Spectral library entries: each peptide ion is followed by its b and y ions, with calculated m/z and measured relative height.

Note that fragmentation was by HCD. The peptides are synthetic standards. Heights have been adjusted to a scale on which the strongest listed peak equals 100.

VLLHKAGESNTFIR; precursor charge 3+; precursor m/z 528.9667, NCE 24
175.1190 3 y1
213.1598 22 b2
288.2030 2 y2
424.7531 2 b8^2+
435.2714 7 y3
525.2905 2 b10^2+
536.3191 8 y4
561.7988 12 y10^2+
630.3282 33 y11^2+
650.3621 6 y5
686.8702 100 y12^2+
737.3940 8 y6
743.4122 17 y13^2+
994.4952 5 y9
1122.5902 5 y10

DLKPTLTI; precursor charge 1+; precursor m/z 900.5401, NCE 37
132.1019 7 y1
229.1183 10 b2
233.1496 85 y2
346.2336 21 y3
357.2133 17 b3
447.2813 8 y4
454.2660 21 b4
544.3341 100 y5
555.3137 11 b5
668.3978 19 b6
672.4291 24 y6
769.4454 7 b7

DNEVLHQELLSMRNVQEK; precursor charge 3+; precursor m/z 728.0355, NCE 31
147.1128 51 y1
230.0771 51 b2
276.1554 15 y2
359.1198 79 b3
404.2140 5 y3
458.1881 24 b4
496.2531 5 y8^2+
552.7952 5 y9^2+
571.2722 8 b5
609.3372 6 y10^2+
673.8585 13 y11^2+
705.3401 6 b12^2+
708.3311 8 b6
737.8878 46 y12^2+
806.4172 100 y13^2+
840.4121 14 b14^2+
862.9592 85 y14^2+
889.9464 15 b15^2+
904.4669 9 y7
912.4935 34 y15^2+
953.9756 18 b16^2+
965.4323 10 b8
977.0148 10 y16^2+
991.4990 20 y8
1078.5164 11 b9
1104.5830 11 y9
1346.7097 7 y11
1474.7682 8 y12

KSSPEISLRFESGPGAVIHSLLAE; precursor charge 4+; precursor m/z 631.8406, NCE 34
148.0604 100 y1
216.1343 4 b2
219.0975 47 y2
303.1663 5 b3
332.1816 2 y3
400.2191 1 b4
499.7851 1 b9^2+
524.9387 1 b15^3+
529.2617 3 b5
548.6178 2 b16^3+
581.6406 1 b17^3+
582.3246 1 y12^2+
637.8406 3 b11^2+
642.3457 1 b6
665.0215 39 b19^3+
669.3566 2 y6
681.3566 2 b12^2+
694.0322 89 b20^3+
709.8674 14 b13^2+
729.3777 1 b7
731.7269 22 b21^3+
758.3937 2 b14^2+
769.4216 15 b22^3+
770.4094 1 y22^3+
782.4407 3 y7
786.9045 8 b15^2+
793.1006 3 b23^3+
799.4200 1 y23^3+
822.4230 18 b16^2+
871.9572 30 b17^2+
928.4993 33 b18^2+
997.0287 3 b19^2+
1009.5677 1 y10

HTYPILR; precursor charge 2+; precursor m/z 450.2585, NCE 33
175.1190 37 y1
239.1139 48 b2
249.6736 4 y4^2+
250.1186 1 b4^2+
288.2030 3 y2
401.2871 3 y3
402.1772 5 b3
498.3398 55 y4
612.3140 4 b5
661.4032 84 y5
725.3981 1 b6
762.4509 100 y6

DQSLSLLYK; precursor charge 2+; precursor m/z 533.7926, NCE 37
147.1128 46 y1
244.0928 65 b2
310.1761 100 y2
331.1248 10 b3
423.2602 41 y3
536.3442 19 y4
623.3763 49 y5
736.4603 21 y6
823.4924 59 y7

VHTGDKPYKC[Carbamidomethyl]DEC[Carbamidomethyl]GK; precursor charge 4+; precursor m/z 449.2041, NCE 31
147.1128 9 y1
204.1343 12 y2
237.1346 84 b2
338.1823 11 b3
364.1649 26 y3
384.6362 9 y6^2+
386.1636 64 y9^3+
428.8619 6 y10^3+
448.6837 15 y7^2+
486.2114 11 y12^3+
493.2075 22 y4
510.2307 19 b5
519.8939 49 y13^3+
530.2153 32 y8^2+
565.5802 38 y14^3+
578.7417 100 y9^2+
608.2344 21 y5
638.3256 5 b6
642.7892 10 y10^2+
700.3027 5 y11^2+
728.8134 18 y12^2+
768.2651 39 y6
779.3372 7 y13^2+
896.3600 20 y7
1059.4233 8 y8
1156.4762 6 y9

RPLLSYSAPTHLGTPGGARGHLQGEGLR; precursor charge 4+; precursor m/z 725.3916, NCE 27
175.1190 6 y1
345.2245 5 y3
409.2320 2 b7^2+
604.9907 24 y18^3+
612.3302 38 b11^2+
654.3500 3 y13^2+
668.8723 32 b12^2+
671.0242 24 y20^3+
694.7032 4 y21^3+
697.3830 13 b13^2+
702.8763 51 y14^2+
730.4246 3 b6
747.9068 14 b14^2+
753.4002 12 y15^2+
781.9109 100 y16^2+
817.4567 4 b7
838.4530 39 y17^2+
888.4938 20 b8
906.9824 9 y18^2+
914.8193 5 y27^3+
957.5063 5 y19^2+
1006.0327 6 y20^2+
1086.5942 15 b10

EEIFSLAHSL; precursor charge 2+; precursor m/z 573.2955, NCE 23
132.1019 8 y1
219.1339 23 y2
259.0925 50 b2
356.1928 13 y3
372.1765 20 b3
387.7109 15 y7^2+
427.2299 31 y4
444.2529 16 y8^2+
540.3140 30 y5
627.3461 100 y6
774.4145 100 y7
887.4985 37 y8

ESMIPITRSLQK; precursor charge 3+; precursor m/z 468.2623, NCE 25
147.1128 3 y1
217.0819 1 b2
348.1224 1 b3
366.7218 1 y6^2+
423.2638 1 y7^2+
461.2065 1 b4
471.7902 100 y8^2+
528.3322 8 y9^2+
593.8525 4 y10^2+
637.3685 3 y11^2+
732.4363 2 y6
845.5203 1 y7
942.5731 1 y8

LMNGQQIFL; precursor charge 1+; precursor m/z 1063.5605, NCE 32
245.1318 52 b2
279.1703 29 y2
359.1747 79 b3
416.1962 72 b4
544.2548 100 b5
672.3134 100 b6
785.3975 34 b7

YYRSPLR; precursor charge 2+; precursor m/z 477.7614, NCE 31
175.1190 100 y1
285.6372 3 b4^2+
288.2030 7 y2
314.6981 8 y5^2+
327.1339 9 b2
334.1635 15 b5^2+
385.2558 17 y3
390.7056 3 b6^2+
396.2298 12 y6^2+
472.2878 50 y4
483.2350 18 b3
570.2671 13 b4
628.3889 1 y5
667.3198 3 b5
780.4039 52 b6
791.4523 1 y6

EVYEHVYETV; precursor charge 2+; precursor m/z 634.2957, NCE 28
110.0706 6 immonium H
118.0863 49 y1
219.1339 100 y2
229.1183 20 b2
348.1765 4 y3
392.1816 3 b3
511.2399 10 y4
521.2242 3 b4
525.2324 3 b8^2+
658.2831 35 b5
747.3672 6 y6
757.3515 50 b6
876.4098 5 y7
920.4149 35 b7
1039.4731 30 y8
1049.4574 68 b8
1150.5051 12 b9